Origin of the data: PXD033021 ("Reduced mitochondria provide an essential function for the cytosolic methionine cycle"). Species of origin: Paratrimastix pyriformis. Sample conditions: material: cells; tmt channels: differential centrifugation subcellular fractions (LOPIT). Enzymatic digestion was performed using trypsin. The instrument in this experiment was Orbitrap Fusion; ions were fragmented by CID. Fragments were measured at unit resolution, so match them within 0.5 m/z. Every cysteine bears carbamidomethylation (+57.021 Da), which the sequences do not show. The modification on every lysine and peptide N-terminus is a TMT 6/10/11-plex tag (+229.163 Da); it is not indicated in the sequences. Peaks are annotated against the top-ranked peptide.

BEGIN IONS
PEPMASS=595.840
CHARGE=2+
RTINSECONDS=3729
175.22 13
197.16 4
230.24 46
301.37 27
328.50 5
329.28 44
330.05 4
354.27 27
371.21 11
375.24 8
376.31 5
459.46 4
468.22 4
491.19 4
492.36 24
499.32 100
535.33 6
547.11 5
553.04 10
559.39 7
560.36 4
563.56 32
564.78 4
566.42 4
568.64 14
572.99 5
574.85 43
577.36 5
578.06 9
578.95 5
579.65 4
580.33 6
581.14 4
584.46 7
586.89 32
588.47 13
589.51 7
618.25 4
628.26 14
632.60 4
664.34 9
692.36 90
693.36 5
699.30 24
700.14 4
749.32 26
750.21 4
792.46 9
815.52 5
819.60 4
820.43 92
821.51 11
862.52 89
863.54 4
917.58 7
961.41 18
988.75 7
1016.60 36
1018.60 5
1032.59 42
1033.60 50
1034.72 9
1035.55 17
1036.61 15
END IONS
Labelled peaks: y1 at 175.22; a1 at 301.37; b1 at 329.28; y3-NH3 at 354.27; y3 at 371.21; b2 at 492.36; y5 at 499.32; a3 at 535.33; b3 at 563.56; precursor-H2O++ at 586.89; y6 at 628.26; a4 at 664.34; b4 at 692.36; b4 iso1 at 693.36; y7 at 699.30; y7 iso1 at 700.14; b5 at 749.32; b5 iso1 at 750.21; a6 at 792.46; b6 at 820.43; b6 iso1 at 821.51; y8 at 862.52; y8 iso1 at 863.54; b7 at 917.58; b8 at 1016.60
Hits:
1. VYAEGAPVR [near certain, 99%]
Mods: only the fixed ones; Intensity explained: 64%; Bonds covered: 8 of 8; Order not fixed by the main ion series: none